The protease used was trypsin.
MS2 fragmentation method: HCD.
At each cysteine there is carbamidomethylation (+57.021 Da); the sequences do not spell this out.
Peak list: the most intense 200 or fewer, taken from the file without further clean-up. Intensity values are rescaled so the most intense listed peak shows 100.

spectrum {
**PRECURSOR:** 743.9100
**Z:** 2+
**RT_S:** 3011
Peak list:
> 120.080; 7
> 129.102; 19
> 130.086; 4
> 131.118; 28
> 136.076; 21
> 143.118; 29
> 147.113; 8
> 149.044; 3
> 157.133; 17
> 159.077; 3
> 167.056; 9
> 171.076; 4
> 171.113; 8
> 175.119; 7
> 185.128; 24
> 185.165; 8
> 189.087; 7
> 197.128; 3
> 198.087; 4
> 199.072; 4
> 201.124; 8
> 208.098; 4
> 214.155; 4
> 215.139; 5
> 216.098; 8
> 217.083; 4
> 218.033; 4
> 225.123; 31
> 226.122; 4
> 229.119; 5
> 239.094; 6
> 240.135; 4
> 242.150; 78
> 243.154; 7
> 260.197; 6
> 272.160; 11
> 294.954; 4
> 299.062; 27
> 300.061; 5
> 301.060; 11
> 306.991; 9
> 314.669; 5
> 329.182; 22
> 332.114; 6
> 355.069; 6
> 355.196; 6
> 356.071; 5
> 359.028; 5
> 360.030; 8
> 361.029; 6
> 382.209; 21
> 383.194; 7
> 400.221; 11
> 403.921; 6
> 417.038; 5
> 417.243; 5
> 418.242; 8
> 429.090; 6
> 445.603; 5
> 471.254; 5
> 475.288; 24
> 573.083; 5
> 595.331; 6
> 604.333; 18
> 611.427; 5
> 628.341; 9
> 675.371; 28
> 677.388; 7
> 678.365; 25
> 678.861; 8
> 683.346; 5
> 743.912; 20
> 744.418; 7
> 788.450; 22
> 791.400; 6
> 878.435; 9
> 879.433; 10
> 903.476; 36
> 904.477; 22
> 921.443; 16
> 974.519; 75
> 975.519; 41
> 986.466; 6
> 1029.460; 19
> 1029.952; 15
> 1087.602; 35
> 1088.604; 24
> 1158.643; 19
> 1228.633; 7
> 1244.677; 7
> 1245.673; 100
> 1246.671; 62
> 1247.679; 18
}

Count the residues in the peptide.
14 residues long.

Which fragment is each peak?
y1-H2O = 129.102 | y1-NH3 = 130.086 | y1 = 147.113 | int. AL-CO = 157.133 | int. SA = 159.077 | int. AL = 185.128 | int. Q(+0.98)S-CO = 189.087 | int. QS-H2O = 198.087 | int. Q(+0.98)S-H2O = 199.072 | int. DI-CO = 201.124 | a2 = 214.155 | int. QS = 216.098 | int. Q(+0.98)S = 217.083 | b2-NH3 = 225.123 | int. DI = 229.119 | b2 = 242.150 | b2 isotope = 243.154 | y2 = 260.197 | int. SAL = 272.160 | b3 = 329.182 | b4-H2O = 382.209 | b4-NH3 = 383.194 | b4 = 400.221 | y4 = 475.288 | y5 = 604.333 | y6 = 675.371 | y13-H2O++ = 678.365 | y13-H2O++ isotope = 678.861 | parent++ = 743.912 | parent++ isotope = 744.418 | y7 = 788.450 | y8 = 903.476 | y8 isotope = 904.477 | y9 = 974.519 | y9 isotope = 975.519 | y10 = 1087.602 | y10 isotope = 1088.604 | y11 = 1158.643 | y12-NH3 = 1228.633 | y12 = 1245.673 | y12 isotope = 1246.671 | y12 2nd isotope = 1247.679

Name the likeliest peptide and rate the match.
* IQSALADIAQ(+0.98)SQLK (high)

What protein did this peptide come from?
Mediator of RNA polymerase II transcription subunit 21 (MED21, Q13503), residues 118 to 131.

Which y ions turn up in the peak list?
y1, y2, y4, y5, y6, y7, y8, y9, y10, y11 and y12.

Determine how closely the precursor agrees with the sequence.
From the calculated m/z, 743.9092, an error of +1.1 ppm follows.